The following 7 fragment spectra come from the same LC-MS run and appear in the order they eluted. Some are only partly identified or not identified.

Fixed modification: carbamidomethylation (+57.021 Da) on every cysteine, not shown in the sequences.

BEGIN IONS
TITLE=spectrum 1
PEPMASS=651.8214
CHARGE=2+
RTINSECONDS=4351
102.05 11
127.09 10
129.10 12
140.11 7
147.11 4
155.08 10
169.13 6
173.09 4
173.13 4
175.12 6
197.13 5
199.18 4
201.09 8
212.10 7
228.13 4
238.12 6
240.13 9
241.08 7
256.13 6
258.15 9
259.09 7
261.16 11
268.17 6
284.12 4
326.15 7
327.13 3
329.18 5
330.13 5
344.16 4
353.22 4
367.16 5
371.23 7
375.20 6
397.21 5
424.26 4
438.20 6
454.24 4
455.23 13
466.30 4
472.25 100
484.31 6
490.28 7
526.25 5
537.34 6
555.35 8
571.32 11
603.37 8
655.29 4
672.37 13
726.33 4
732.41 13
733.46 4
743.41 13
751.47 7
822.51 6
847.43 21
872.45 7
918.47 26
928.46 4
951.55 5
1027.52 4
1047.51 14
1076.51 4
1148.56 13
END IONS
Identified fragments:
y1+ +R: 175.12
y3+ +MK(prop): 490.28
y4+ +L: 603.37
y5+ +E: 732.41
y6+ +D: 847.43
y7+ +A: 918.47
y8+ +E: 1047.51
y9+ +T: 1148.56
b2+ +GP: 155.08
b3+ +T: 256.13
b3-H2O+: 238.12
b4-H2O+: 367.16
b5-H2O+: 438.20
a2+: 127.09
a3+: 228.13
immonium E: 102.05
Sequence: GPTEADELMK(prop)R
Probability correct: 90%

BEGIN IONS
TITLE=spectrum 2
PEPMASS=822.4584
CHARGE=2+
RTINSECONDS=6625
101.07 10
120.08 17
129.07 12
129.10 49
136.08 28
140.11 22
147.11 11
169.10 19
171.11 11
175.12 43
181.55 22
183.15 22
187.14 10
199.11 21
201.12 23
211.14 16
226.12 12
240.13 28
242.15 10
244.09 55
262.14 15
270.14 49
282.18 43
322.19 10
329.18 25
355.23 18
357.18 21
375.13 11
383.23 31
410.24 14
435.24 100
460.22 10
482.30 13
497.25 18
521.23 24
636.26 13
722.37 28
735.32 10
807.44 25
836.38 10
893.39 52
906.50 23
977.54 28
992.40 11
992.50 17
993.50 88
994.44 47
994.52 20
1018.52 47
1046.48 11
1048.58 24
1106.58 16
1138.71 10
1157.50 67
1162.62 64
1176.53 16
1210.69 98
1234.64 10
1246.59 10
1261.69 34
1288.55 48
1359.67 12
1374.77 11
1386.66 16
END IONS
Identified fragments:
y1+ +R: 175.12
y6+: 807.44
y7+ +V: 906.50
y8+ +A: 977.54
y9+ +A: 1048.58
y10+ +N: 1162.62
y11+ +V: 1261.69
y12+ +L: 1374.77
b2+ +TP: 199.11
b3+ +A: 270.14
b4+ +L: 383.23
b5+ +V: 482.30
a2+: 171.11
a3+: 242.15
a4+: 355.23
internal-PAL: 282.18
immonium Y: 136.08
Sequence: TPALVNAAVTYSK(prop)PR
Probability correct: 85%
Alternatives: anything else, 15%

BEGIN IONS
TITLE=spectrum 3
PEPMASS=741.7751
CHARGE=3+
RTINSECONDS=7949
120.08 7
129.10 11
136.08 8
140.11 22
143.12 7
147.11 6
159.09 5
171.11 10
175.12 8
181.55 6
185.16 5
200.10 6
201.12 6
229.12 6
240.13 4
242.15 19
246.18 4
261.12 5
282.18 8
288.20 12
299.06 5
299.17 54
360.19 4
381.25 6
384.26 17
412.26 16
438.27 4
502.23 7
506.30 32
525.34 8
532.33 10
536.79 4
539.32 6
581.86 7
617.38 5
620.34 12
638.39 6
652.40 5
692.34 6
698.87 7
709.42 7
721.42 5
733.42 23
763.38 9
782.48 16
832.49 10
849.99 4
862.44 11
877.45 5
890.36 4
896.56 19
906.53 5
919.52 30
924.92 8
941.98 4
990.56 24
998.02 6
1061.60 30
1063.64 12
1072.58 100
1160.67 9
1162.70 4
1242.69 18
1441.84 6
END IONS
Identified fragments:
y1+ +K: 147.11
y2+ +V: 246.18
y4+ +PY: 506.30
y5+ +N: 620.34
y6+ +L: 733.42
y7+ +V: 832.49
y8+ +S: 919.52
y9+ +A: 990.56
y10+ +A: 1061.60
y11+ +V: 1160.67
y13+ +PK(prop): 1441.84
y13++: 721.42
y15++ +KE: 849.99
y16++ +L: 906.53
b2+ +VA: 171.11
b3+ +Q: 299.17
b4+ +I: 412.26
b5+ +L: 525.34
b7+ +KE: 782.48
b9+ +PK(prop): 1063.64
b9++: 532.33
b10++ +V: 581.86
b11++ +A: 617.38
y1-H2O+: 129.10
a2+: 143.12
a4+: 384.26
internal-AQ: 200.10
internal-QI: 242.15
internal-PY: 261.12
internal-PK(prop): 282.18
internal-PYV: 360.19
internal-PK(prop)V: 381.25
internal-KEPK(prop): 539.32
immonium Y: 136.08
Sequence: VAQILKEPK(prop)VAASVLNPYVK
Probability correct: 90%

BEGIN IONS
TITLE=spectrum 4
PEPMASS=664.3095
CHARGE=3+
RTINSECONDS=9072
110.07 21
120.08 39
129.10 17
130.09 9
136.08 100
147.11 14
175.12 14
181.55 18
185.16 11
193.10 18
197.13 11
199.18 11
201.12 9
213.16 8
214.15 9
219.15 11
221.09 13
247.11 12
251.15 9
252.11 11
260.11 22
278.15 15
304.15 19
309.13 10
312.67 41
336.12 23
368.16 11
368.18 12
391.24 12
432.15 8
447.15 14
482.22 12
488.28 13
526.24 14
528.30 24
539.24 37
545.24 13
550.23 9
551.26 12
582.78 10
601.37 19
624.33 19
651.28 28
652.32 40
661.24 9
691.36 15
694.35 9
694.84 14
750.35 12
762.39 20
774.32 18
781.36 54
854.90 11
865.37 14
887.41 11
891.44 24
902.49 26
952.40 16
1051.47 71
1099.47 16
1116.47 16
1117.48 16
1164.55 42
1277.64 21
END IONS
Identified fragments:
y1+ +R: 175.12
y4+ +DEM: 550.23
y5+ +T: 651.28
y6+ +V: 750.35
y7+ +N(deam): 865.37
y8+ +S: 952.40
y9+ +F: 1099.47
b2+ +GY: 221.09
b3+ +F: 368.16
a2+: 193.10
immonium F: 120.08
immonium Y: 136.08
Sequence: GYFVQPTVFSN(deam)VTDEMR
Probability correct: 95%

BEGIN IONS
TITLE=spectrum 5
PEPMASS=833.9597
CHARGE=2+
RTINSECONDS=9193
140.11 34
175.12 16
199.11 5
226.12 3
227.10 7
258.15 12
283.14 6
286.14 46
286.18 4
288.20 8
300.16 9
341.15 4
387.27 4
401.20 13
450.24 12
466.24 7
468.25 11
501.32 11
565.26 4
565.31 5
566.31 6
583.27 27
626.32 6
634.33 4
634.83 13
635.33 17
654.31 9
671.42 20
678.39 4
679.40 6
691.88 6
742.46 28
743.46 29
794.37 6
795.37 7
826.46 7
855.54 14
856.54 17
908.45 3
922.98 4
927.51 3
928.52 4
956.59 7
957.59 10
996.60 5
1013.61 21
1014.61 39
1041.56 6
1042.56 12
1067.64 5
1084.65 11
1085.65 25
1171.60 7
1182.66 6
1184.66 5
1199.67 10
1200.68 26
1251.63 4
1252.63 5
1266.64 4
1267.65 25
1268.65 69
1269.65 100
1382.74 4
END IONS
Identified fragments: -
Sequence: not identified

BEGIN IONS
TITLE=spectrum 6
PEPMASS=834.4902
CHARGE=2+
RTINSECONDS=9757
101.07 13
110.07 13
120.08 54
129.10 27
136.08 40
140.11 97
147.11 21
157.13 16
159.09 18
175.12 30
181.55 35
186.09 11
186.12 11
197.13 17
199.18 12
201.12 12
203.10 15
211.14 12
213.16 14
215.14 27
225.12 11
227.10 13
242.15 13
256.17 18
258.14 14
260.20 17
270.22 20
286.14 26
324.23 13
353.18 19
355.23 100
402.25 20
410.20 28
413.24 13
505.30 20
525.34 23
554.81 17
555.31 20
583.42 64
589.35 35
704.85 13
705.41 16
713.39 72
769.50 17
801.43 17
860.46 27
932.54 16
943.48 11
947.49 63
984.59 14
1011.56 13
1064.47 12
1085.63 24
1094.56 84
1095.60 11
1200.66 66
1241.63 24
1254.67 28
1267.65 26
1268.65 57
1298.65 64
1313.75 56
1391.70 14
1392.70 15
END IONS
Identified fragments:
y1+ +K: 147.11
y2+ +L: 260.20
y5+ +PLL: 583.42
y6+ +W: 769.50
y8+ +SQ: 984.59
y9+ +T: 1085.63
y10+ +D: 1200.66
y11+ +L: 1313.75
b3+ +VAK(prop): 355.23
y1-H2O+: 129.10
internal-PLL: 324.23
internal-K(prop)LD: 413.24
immonium Q: 101.07
immonium W: 159.09
Sequence: VAK(prop)LDTSQWPLLLK
Probability correct: 90%

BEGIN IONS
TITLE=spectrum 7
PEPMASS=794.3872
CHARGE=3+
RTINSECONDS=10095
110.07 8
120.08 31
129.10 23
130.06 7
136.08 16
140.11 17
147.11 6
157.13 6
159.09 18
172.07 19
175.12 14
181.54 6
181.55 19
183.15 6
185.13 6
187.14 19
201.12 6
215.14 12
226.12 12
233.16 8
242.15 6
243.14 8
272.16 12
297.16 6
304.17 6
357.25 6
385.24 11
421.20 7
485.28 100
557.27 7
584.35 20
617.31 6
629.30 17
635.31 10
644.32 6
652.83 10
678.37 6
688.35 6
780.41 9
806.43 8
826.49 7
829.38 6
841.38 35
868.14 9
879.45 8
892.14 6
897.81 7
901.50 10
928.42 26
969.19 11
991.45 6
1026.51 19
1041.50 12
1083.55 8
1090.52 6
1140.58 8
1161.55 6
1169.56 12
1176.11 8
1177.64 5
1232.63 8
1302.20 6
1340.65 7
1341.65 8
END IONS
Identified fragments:
y1+ +R: 175.12
y5+: 629.30
y7+ +PD: 841.38
y7++: 421.20
y8+ +S: 928.42
y9+ +L: 1041.50
y11+ +GA: 1169.56
b5+: 678.37
b7+ +SN: 879.45
b8+ +F: 1026.51
b10++ +WG: 635.31
b11+ +A: 1340.65
internal-GAL: 242.15
internal-ALS: 272.16
immonium H: 110.07
immonium F: 120.08
immonium Y: 136.08
immonium W: 159.09
b11+ 13C: 1341.65
Sequence: HGK(prop)LWSNFWGALSPDGYYAR
Probability correct: 85%
Alternatives: anything else, 15%

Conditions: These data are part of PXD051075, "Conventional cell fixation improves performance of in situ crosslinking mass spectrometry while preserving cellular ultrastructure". Species listed for the study: Escherichia coli and Homo sapiens. Recorded for this sample: strain: A549; material: cells; treatment: no fixation; dose: 1 mM labeling reagent; time: 30 min labeling; medium: Ham's F-12K with 10% FBS. The digestion used trypsin. Instrument: Orbitrap Eclipse; fragmentation: HCD.